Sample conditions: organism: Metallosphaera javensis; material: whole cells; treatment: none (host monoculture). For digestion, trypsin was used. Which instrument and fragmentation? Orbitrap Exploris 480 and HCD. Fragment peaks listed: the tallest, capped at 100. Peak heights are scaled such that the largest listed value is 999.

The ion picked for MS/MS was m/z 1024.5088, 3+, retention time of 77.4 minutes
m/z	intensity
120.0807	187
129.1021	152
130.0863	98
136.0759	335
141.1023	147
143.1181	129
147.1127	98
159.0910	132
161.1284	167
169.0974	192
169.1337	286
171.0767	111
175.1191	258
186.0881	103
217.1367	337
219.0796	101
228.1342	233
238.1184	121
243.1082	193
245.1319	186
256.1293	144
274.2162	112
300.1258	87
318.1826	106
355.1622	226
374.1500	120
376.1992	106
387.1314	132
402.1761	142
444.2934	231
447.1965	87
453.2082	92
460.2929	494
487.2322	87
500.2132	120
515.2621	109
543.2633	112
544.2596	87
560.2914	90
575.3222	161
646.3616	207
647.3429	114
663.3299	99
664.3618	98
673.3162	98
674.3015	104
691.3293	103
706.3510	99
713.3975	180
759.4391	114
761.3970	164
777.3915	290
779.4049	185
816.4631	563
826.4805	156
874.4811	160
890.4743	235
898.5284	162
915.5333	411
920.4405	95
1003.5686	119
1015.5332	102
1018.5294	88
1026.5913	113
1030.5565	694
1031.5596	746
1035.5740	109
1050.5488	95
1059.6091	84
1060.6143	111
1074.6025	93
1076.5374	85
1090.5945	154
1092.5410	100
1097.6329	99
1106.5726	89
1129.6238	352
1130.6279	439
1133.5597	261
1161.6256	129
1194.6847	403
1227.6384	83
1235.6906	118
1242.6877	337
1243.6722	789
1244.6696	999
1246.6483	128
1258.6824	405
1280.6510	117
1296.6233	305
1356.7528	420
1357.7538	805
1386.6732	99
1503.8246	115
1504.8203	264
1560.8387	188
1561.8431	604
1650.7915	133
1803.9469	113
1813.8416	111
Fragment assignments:
y1 +R: 175.1191
y4 +AVV: 444.2934
y6 +M[Oxidation]D: 706.3510
y7 +A: 777.3915
y8 +I: 890.4743
y9 +L: 1003.5686
y10 +S: 1090.5945
y11 +A: 1161.6256
y12 +P: 1258.6824
b13: 1296.6233
b17: 1650.7915
b18 +Y: 1813.8416
y7-CH4SO: 713.3975
y8-CH4SO: 826.4805
y10-CH4SO: 1026.5913
y11-CH4SO: 1097.6329
y12-CH4SO: 1194.6847
y13-CH4SO: 1357.7538
b4-H2O: 387.1314
b5-H2O: 500.2132
a2: 219.0796
imm Y: 136.0759
Peptide candidates: {"N[Deamidated]MGTIGGVISHLDPAADYPASLIAM[Oxidation]DAVVR": 0.85}
Precursor error: -1.9 ppm
Matched intensity: 24%
Precursor neutral mass: 3070.505 Da